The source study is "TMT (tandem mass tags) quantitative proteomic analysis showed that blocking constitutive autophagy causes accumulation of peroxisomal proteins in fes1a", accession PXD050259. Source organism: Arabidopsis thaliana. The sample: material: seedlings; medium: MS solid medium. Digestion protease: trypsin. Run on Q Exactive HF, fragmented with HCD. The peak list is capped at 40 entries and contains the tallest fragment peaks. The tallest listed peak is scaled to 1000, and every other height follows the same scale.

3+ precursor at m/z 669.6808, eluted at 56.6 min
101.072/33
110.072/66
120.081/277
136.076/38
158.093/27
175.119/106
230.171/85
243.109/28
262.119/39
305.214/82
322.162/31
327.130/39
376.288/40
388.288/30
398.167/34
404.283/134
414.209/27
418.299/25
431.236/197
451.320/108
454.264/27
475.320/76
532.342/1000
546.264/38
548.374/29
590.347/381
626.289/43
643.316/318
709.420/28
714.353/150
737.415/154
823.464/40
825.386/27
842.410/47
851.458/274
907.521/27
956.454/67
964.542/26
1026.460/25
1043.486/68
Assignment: (+304.21)-VADFNLSNQAPDNAAR
Estimated probability: 99%
Alternatives: -
Intensity explained: 67% | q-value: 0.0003 | Observed mass: 2006.021 Da
Matched peaks:
y1 175.12
y4 431.24
y5 546.26
y6 643.32
y6^2 322.16
y7 714.35
y8 842.41
y9 956.45
y10 1043.49
b1 404.28
b2 475.32
b3 590.35
b4 737.42
b5 851.46
b6 964.54
y1-NH3 158.09
y4-NH3 414.21
y6-NH3 626.29
y8-NH3 825.39
y10-NH3 1026.46
a1 376.29
a4 709.42
a5 823.46
int(NQ) 243.11
int(FN) 262.12
int(PDN) 327.13
int(APDN) 398.17
imm Q 101.07
imm F 120.08
tag ion 305.21